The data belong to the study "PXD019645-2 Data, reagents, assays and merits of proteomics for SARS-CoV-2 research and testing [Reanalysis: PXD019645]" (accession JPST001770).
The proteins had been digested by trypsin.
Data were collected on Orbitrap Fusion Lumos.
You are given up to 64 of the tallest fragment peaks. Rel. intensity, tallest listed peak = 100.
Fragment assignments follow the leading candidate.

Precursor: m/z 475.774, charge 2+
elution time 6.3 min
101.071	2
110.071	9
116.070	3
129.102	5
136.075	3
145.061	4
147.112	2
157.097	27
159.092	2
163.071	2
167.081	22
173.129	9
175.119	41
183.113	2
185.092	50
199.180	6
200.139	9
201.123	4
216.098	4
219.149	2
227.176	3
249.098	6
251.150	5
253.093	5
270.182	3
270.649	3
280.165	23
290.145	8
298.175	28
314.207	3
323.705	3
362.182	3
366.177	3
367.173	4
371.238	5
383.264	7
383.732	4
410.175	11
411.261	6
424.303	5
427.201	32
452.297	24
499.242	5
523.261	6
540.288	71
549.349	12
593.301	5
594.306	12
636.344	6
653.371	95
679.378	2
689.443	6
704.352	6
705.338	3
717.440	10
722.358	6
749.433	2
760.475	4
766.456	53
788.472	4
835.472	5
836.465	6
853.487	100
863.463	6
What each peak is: y1 +R = 175.119; y2 +D = 290.145; y3 +H = 427.201; y4 +I = 540.288; y4++ = 270.649; y5 +L = 653.371; b2 +VT = 201.123; b3 +P = 298.175; b4 +L = 411.261; y3-NH3 = 410.175; y4-NH3 = 523.261; y5-NH3 = 636.344; b2-H2O = 183.113; b3-H2O = 280.165; a2 = 173.129; a3 = 270.182; a4 = 383.264; LI-CO internal = 199.180; LI internal = 227.176; IH internal = 251.150; HD internal = 253.093; IHD internal = 366.177; immonium H = 110.071
Suggested sequence: VTPLIHDR
Chance of being right: 99%
Could also be: nothing close
PTMs: none; Monoisotopic mass: 949.5345 Da; Matched intensity: 46%; Cleavages seen: 6 of 7